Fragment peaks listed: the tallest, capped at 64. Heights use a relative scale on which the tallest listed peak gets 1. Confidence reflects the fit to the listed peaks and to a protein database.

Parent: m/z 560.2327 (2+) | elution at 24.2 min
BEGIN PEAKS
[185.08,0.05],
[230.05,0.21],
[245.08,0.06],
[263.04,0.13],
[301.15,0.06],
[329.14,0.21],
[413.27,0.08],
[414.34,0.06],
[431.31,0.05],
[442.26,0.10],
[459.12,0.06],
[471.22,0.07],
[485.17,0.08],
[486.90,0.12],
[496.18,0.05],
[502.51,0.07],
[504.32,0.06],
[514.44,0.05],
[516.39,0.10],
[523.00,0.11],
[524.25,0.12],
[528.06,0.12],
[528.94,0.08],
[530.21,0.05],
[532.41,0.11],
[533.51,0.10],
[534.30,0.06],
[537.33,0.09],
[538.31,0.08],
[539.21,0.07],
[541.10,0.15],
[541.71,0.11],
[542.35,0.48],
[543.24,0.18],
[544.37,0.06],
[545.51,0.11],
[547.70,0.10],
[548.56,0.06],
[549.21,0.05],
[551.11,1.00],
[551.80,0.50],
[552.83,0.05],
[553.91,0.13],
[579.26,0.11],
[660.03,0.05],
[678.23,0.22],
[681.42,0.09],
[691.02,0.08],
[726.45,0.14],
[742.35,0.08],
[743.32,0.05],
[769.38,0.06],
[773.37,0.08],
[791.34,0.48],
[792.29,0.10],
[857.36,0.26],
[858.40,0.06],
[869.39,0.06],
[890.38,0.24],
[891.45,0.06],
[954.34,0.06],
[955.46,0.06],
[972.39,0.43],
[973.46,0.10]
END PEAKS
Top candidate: DNVIHYDDE
Estimated confidence: 0.99
Mods: none
Elemental formula: C47H66N12O20
Monoisotopic mass: 1118.4516 Da
Share of listed intensity explained: 50%
Bond coverage: 7 of 8
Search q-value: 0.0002
Annotated peaks:
mz,ion
263.04,y2
541.10,y4
678.23,y5
791.34,y6
890.38,y7
230.05,b2
329.14,b3
442.26,b4
579.26,b5
742.35,b6
857.36,b7
972.39,b8
486.90,b8(2+)
245.08,y2-H2O
954.34,b8-H2O
301.15,a3
551.11,precursor-H2O(2+)
792.29,y6 isotope
858.40,b7 isotope
891.45,y7 isotope
973.46,b8 isotope

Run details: Sample details: run type: standard; material: synthetic tryptic peptide pool. Peptides were fragmented with CID and the spectra were recorded on Orbitrap Fusion ETD. Fragments were measured at unit resolution, so match them within 0.5 m/z. Origin: chemical peptide synthesis.